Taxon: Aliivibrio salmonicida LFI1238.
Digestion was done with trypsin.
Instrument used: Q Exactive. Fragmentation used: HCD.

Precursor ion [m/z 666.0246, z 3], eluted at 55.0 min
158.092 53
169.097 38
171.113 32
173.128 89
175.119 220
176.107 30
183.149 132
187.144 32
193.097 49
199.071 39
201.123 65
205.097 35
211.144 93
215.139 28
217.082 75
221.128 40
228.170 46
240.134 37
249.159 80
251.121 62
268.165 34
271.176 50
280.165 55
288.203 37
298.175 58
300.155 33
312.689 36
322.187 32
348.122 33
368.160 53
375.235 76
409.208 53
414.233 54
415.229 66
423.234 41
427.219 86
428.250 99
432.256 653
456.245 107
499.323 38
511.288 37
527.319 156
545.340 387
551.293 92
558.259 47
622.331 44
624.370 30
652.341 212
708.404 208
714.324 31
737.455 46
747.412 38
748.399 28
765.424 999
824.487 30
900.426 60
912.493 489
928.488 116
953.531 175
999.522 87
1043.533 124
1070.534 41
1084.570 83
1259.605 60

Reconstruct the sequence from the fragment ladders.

Precursor: m/z 666.0246; charge: 3+; neutral mass: 1995.052 Da.

y series (read from the C-terminus; start 19.018, water plus a proton):
y1 175.119: +156.101 = R
y2 288.203: +113.084 = L/I
y3 375.235: +87.032 = S
y4 432.256: +57.021 = G
y5 545.340: +113.084 = L/I
y6 708.404: +163.064 = Y
y7 765.424: +57.020 = G
y8 912.493: +147.069 = F
y9 1043.533: +131.040 = M
y11 1259.605: +216.072 = maybe D + T, or E + S; order not shown
Last y ion to whole peptide (MH+): 736.45 = a gap (residues unknown)

b-ion series, N-terminus onward, starting at 1.007 (a proton):
b2 228.170: +227.163 = maybe K + V; order not shown
b(n) 414.233: +186.063 = maybe W, or A + D, or E + G; order not shown
b(n) 527.319: +113.086 = L/I
b(n) 624.370: +97.051 = P
b(n) 737.455: +113.085 = L/I
b(n) 824.487: +87.032 = S
b(n) 953.531: +129.044 = E
b(n) 1084.570: +131.039 = M

Together the steps give [227.163 Da][186.063 Da]LPLSEMFGYLGSLR, with each open stretch written as its mass. L = Leu or Ile.

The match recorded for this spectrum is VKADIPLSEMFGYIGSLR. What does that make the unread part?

- VK: calculated 227.163, observed 227.163
- AD: calculated 186.064, observed 186.063
Whole peptide: calculated 1995.050 Da, measured 1995.052.

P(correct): 0.99
Peak labels:
mz,ion
158.092,y1-17
171.113,internal IG
173.128,internal LS-28
175.119,y1
199.071,internal SE-18
201.123,internal LS
205.097,internal FG
211.144,b2-17
217.082,internal SE
228.170,b2
271.176,y2-17
280.165,internal PLS-18
288.203,y2
298.175,internal PLS
300.155,internal ADI
312.689,b6^2
348.122,internal SEM
368.160,internal FGY
375.235,y3
414.233,b4
415.229,y4-17
427.219,internal PLSE
428.250,internal KADI
432.256,y4
499.323,a5
527.319,b5
545.340,y5
558.259,internal PLSEM
624.370,b6
708.404,y6
737.455,b7
747.412,y7-18
748.399,y7-17
765.424,y7
824.487,b8
912.493,y8
953.531,b9
1043.533,y9
1084.570,b10
1259.605,y11